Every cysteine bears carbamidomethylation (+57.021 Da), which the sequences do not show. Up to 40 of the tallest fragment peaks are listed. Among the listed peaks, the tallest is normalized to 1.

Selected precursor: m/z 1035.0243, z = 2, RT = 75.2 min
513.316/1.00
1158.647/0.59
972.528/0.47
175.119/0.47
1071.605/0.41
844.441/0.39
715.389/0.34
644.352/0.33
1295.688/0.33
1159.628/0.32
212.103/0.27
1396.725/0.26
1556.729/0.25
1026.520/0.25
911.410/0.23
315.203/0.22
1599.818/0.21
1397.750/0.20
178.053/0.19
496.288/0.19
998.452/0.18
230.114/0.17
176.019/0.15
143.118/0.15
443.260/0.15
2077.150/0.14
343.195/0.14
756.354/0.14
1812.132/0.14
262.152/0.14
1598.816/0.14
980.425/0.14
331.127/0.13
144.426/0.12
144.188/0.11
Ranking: {"ATGIQSDTHSVKEAMPQLR": "99%"}
Mods: none
Matched intensity: 80%
Backbone bonds with an ion: 13 of 18
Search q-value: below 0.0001
From protein: Uncharacterized protein (LtaPh_3510900, A0A640KU04)
Protein positions: 465-483
Organism: Leishmania tarentolae
Order not shown by the fragments: A1-G3, S6-D7, P16-L18
Matched peaks:
175.12,y1
212.10,b3-H2O
230.11,b3
315.20,a4
331.13,int. QSD
343.20,b4
496.29,y4-NH3
513.32,y4
644.35,y5
715.39,y6
756.35,b8-H2O
844.44,y7
911.41,b9
972.53,y8
980.43,b10-H2O
998.45,b10
1026.52,precursor-NH3++
1071.61,y9
1158.65,y10
1295.69,y11
1396.73,y12
1556.73,b15
1598.82,y14
1599.82,y14 isotope

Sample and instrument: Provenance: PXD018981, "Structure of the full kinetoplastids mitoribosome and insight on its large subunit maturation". Organisms in this study: Leishmania tarentolae and Trypanosoma cruzi cruzi. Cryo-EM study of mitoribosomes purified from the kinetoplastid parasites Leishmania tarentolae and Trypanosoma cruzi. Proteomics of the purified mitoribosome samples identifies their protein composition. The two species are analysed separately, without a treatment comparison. Proteins precipitated in cold ammonium acetate/methanol, digested with trypsin, analysed by nanoLC-MS/MS on a Q Exactive Plus with EASY-nanoLC 1000, label-free. Proteolytic enzyme: trypsin. Fragmented using HCD.